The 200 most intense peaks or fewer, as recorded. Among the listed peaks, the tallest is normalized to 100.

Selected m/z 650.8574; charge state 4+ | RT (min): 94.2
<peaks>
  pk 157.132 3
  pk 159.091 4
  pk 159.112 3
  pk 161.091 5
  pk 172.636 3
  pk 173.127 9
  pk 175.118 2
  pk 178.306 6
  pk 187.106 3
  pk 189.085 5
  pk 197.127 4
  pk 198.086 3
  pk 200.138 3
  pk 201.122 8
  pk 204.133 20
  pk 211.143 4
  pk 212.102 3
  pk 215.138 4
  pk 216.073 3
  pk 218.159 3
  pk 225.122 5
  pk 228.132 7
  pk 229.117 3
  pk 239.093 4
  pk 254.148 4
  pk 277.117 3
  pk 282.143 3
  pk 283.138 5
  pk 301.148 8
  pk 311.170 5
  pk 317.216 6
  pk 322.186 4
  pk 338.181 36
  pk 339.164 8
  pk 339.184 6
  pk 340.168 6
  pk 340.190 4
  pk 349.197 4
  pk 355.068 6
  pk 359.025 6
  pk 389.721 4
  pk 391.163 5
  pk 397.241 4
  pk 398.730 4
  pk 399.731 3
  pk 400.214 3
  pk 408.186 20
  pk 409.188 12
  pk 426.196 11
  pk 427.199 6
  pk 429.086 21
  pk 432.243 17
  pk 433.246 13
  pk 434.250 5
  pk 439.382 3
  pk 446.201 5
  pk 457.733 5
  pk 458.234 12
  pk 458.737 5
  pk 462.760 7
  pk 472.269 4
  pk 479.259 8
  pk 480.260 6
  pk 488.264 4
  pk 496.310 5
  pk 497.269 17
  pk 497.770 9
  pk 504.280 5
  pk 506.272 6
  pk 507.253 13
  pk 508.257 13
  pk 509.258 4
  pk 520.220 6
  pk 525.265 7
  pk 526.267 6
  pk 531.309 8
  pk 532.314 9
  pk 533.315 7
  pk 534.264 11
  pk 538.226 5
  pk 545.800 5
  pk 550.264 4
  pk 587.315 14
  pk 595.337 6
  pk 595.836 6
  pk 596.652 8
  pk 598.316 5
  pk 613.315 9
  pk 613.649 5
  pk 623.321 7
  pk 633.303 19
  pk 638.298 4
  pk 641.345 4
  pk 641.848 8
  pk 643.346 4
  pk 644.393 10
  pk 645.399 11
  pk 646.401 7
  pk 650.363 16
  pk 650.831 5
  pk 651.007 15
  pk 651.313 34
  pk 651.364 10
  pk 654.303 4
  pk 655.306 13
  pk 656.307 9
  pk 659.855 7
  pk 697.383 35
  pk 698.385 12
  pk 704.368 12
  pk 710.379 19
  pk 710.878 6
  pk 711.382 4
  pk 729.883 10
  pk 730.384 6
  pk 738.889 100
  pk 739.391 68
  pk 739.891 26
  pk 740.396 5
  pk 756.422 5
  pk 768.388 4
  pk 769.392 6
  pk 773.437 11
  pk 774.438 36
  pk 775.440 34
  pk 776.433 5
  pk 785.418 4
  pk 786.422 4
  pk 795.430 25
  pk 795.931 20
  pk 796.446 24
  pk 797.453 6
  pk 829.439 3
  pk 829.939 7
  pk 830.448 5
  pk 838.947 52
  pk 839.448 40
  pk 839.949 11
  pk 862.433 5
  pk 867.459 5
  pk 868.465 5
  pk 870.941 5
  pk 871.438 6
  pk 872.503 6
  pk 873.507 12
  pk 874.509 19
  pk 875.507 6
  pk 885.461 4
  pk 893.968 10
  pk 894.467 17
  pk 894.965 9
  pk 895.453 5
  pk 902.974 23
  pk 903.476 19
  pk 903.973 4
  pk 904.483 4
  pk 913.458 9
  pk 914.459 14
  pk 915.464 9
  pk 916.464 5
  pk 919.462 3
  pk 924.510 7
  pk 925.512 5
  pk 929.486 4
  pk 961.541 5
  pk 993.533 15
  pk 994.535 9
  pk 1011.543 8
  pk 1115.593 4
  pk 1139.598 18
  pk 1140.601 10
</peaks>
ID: (cam)-DKPVTVVQSIGTEVIGTLRPDYR (0.25) or DK(cam)PVTVVQSIGTEVIGTLRPDYR (0.25) or D(cam)KPVTVVQSIGTEVIGTLRPDYR (0.20)
Observed mass: 2599.400 Da
Interpreted peaks for the first candidate: 173.127 [internal VT-CO]; 175.118 [y1+]; 197.127 [internal PV]; 200.138 [internal VQ-CO]; 201.122 [internal VT]; 215.138 [internal TL]; 228.132 [internal VQ]; 229.117 [internal EV]; 283.138 [b2-H2O+]; 301.148 [b2+]; 338.181 [y2+]; 339.184 [y2+ isotope]; 349.197 [b6++]; 389.721 [b7-H2O++]; 397.241 [internal PVTV]; 398.730 [b7++]; 462.760 [b8++]; 479.259 [b4-H2O+]; 496.310 [internal PVTVV]; 497.269 [b4+]; 506.272 [b9++]; 545.800 [y9++]; 550.264 [y4+]; 595.337 [y10++]; 595.836 [y10++ isotope]; 598.316 [b5+]; 641.848 [b12++]; 659.855 [y11++]; 697.383 [b6+]; 698.385 [b6+ isotope]; 710.379 [y12++]; 710.878 [y12++ isotope]; 711.382 [y12++ 2nd isotope]; 729.883 [y13-H2O++]; 730.384 [y13-H2O++ isotope]; 738.889 [y13++]; 739.391 [y13++ isotope]; 739.891 [y13++ 2nd isotope]; 740.396 [y13++ 3rd isotope]; 786.422 [y14-H2O++]; 795.430 [y14++]; 795.931 [y14++ isotope]; 796.446 [b7+]; 797.453 [b7+ isotope]; 829.939 [y15-H2O++]; 830.448 [y15-H2O++ isotope]; 838.947 [y15++]; 839.448 [y15++ isotope]; 839.949 [y15++ 2nd isotope]; 893.968 [y16-H2O++]; 894.467 [y16-NH3++]; 894.965 [y16-NH3++ isotope]; 902.974 [y16++]; 903.476 [y16++ isotope]; 903.973 [y16++ 2nd isotope]; 924.510 [b8+]; 925.512 [b8+ isotope]; 993.533 [b9-H2O+]; 994.535 [b9-H2O+ isotope]; 1011.543 [b9+]

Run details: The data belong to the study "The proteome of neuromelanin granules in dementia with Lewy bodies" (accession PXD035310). The biological source of the sample is Homo sapiens. The proteins underwent trypsin digestion. How were the spectra acquired? On Orbitrap Fusion Lumos, using HCD.